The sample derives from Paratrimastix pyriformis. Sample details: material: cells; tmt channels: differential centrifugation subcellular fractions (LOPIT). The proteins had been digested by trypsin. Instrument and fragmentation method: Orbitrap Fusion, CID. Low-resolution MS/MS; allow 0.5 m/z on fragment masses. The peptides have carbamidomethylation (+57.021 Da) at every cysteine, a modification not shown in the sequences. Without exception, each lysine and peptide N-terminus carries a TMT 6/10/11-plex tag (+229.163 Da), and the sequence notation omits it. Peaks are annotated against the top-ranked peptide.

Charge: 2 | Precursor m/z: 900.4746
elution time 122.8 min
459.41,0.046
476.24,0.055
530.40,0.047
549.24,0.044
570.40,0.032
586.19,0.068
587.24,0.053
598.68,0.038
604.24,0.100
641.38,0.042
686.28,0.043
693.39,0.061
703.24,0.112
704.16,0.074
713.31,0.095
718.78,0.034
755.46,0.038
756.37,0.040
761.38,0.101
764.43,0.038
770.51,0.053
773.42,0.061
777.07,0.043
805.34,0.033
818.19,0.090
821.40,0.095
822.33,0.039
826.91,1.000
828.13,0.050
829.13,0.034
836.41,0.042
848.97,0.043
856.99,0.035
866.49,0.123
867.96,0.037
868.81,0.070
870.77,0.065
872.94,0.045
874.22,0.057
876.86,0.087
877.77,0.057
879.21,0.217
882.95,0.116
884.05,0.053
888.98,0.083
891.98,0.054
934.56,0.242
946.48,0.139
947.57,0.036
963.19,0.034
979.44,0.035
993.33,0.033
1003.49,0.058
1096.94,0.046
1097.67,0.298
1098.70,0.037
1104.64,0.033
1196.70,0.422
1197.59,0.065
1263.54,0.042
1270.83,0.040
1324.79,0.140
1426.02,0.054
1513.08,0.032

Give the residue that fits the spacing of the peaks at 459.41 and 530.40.
The spacing of 70.99 matches alanine (A), whose residue mass is 71.04.

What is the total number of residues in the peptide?
Length: 13 residues.

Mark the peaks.
b8 1196.70; b7 1097.67; b6 934.56; b9 1324.79; y7 866.49; y6 703.24; y5 604.24; b5 821.40; b8 iso1 1197.59; b4 693.39; y4 476.24; b3 530.40; b2 459.41; y6-NH3 686.28; b5 iso1 822.33; b7 iso1 1098.70

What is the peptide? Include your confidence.
QTAYQLYVQTNLE
Match probability: 0.99
Runners-up: none

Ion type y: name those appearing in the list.
y4, y5, y6 and y7.

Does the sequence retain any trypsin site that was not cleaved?
No, none.

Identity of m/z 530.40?
Ion: b3. m/z: 530.40. Corresponds to the first 3 residues (QTA), charge 1+.